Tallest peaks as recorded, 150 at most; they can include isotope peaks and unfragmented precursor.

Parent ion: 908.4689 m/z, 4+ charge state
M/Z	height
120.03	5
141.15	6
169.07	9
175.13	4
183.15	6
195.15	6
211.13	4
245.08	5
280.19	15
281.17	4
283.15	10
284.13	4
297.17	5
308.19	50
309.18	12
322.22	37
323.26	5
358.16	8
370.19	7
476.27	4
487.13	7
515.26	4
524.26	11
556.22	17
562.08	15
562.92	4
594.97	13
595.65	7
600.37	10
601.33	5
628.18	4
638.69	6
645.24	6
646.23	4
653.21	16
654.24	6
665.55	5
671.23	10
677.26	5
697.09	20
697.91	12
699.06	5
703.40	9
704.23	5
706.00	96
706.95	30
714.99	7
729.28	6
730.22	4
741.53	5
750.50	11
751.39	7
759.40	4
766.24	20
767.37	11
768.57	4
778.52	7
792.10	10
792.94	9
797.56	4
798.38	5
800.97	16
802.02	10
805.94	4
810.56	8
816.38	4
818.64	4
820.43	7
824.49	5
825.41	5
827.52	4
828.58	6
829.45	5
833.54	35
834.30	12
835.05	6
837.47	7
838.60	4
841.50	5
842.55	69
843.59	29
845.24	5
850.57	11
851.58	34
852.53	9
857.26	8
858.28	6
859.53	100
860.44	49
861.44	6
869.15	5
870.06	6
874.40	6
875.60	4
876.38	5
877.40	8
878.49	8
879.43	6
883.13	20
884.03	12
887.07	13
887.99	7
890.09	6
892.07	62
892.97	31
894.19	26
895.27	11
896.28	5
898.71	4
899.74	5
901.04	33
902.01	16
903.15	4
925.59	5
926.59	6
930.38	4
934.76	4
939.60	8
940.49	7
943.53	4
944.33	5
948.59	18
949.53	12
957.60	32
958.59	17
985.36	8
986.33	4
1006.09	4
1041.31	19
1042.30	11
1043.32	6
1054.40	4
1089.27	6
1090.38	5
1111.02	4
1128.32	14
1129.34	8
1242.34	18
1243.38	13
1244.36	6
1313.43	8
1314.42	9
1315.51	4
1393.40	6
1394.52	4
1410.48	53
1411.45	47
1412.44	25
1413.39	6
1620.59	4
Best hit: M[Oxidation]PIEIEQKPAQFATTVLPPIPANSFQLESDFR
Posterior probability: 98%
Alternatives: -
Modifications: oxidation on M1
Chemical formula: C165H256N40O50S
Bonds covered: 20 of 31
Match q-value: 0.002
Neutral mass: 3629.846 Da
Residues the ladder does not order: M1-P2, I5-E6, P9-A13, P19-I20, F25-Q26, E28-D30, F31-R32
Fragment matches:
245.08  b2
322.22  y2
358.16  b3
487.13  b4
653.21  y5
654.24  y5 M+1
729.28  b6
750.50  b13(2+)
766.24  y6
767.37  y6 M+1
800.97  b14(2+)
851.58  b15(2+)
857.26  b7
859.53  y15(2+)
892.07  b16-H2O(2+)
901.04  b16(2+)
957.60  b17(2+)
985.36  b8
986.33  b8 M+1
1041.31  y8
1042.30  y8 M+1
1111.02  b20(2+)
1128.32  y9
1129.34  y9 M+1
1242.34  y10
1243.38  y10 M+1
1313.43  y11
1410.48  y12
1411.45  y12 M+1
1620.59  y14

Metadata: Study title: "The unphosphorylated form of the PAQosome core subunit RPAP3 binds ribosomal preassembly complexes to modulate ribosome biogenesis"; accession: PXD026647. Sample origin: Homo sapiens. Experimental condition: strain: HEK293T; material: cells; extract: anti-FLAG affinity purification. Digestion protease: trypsin. Mass spectrometer: Orbitrap Fusion. Expect fragment mass errors of up to 0.5 m/z.